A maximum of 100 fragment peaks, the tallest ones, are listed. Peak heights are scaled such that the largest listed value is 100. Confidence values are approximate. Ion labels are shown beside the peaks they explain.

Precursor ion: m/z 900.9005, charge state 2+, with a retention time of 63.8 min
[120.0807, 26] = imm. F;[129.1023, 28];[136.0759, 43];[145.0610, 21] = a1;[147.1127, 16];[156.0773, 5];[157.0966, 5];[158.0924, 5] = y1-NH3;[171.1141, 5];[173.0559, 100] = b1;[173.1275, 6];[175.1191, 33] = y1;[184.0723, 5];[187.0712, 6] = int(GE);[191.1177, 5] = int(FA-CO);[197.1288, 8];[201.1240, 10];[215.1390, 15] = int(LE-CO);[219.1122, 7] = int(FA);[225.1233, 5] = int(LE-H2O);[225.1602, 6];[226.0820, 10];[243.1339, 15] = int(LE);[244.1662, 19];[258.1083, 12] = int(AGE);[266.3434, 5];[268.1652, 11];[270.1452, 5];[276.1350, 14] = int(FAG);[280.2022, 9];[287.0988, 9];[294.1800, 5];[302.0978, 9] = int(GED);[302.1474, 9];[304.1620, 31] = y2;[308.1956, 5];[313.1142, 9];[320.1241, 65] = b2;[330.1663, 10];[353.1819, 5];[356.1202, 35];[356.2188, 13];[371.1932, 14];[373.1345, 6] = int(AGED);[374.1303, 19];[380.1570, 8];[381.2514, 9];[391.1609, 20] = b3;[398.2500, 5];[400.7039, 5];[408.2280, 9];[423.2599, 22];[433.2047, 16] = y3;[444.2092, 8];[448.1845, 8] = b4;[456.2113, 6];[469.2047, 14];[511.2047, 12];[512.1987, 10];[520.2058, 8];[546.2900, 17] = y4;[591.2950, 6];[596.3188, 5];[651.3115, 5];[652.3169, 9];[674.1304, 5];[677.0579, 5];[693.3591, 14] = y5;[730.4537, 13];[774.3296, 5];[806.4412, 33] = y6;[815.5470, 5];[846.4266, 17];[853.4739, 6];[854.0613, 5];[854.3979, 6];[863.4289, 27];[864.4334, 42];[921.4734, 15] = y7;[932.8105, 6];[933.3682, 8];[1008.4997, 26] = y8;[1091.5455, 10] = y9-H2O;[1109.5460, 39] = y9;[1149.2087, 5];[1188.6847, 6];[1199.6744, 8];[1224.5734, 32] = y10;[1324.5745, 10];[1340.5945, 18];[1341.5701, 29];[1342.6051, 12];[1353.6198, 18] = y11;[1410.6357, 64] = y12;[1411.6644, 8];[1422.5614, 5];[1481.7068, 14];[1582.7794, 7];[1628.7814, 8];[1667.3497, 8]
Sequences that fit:
* [Carbamyl]-EFAGEDTSDLFLEER	99%
Mods: carbamylation on the N-terminus
Calculated monoisotopic mass: 1799.7850 Da
Precursor mass error: +0.8 ppm
Explained intensity: 48%
Bond coverage: 14 of 14
From protein: Exportin-1 (XPO1, O14980)
Species: Homo sapiens
Observed mass: 1799.786 Da

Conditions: The sample was obtained from Homo sapiens. Experimental condition: clinical group: histologically normal; time: adult; material: monocytes; extract: basic reversed-phase peptide fractionation; method: basic reversed-phase fractionation, LTQ Orbitrap Elite; fraction: 13. The peptides result from digestion with trypsin. Peptide fragmentation: HCD.